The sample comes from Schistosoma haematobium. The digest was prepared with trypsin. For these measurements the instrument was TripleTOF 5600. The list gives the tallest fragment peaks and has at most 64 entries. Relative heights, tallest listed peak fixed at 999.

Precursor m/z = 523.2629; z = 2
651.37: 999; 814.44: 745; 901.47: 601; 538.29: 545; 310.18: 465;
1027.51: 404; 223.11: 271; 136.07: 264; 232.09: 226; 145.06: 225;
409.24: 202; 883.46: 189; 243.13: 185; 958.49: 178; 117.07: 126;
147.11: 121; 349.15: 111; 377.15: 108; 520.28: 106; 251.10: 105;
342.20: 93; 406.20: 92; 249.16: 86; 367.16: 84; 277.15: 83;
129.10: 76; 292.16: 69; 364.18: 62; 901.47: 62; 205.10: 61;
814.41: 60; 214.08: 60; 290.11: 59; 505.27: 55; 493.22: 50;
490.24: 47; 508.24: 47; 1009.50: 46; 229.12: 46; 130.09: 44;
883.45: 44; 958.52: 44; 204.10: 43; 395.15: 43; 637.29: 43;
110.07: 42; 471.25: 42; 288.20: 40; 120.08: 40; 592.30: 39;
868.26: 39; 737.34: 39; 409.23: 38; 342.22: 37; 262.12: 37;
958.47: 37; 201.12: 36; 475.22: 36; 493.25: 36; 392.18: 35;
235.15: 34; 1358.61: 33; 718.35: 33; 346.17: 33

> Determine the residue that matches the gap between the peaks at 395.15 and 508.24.
Subtraction gives 113.09, which matches the residue mass of leucine or isoleucine (L/I) (113.08).

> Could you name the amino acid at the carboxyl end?
Lysine, K.

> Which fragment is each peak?
147.11 y1 +K, 310.18 y2 +Y, 409.24 y3 +V, 538.29 y4 +E, 651.37 y5 +I, 814.44 y6 +Y, 901.47 y7 +S, 958.49 y8 +G, 145.06 b2 +SG, 232.09 b3 +S, 395.15 b4 +Y, 508.24 b5 +I, 637.29 b6 +E, 130.09 y1-17, 292.16 y2-18, 520.28 y4-18, 883.46 y7-18, 214.08 b3-18, 377.15 b4-18, 490.24 b5-18, 718.35 b7-18, 117.07 a2, 204.10 a3, 367.16 a4, 223.11 int(SY-28), 243.13 int(IE), 249.16 int(YI-28), 251.10 int(SY), 277.15 int(YI), 364.18 int(SYI), 392.18 int(EVY), 406.20 int(YIE), 136.07 Y immonium

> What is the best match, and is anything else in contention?
SGSYIEVYK
Estimated probability: 0.99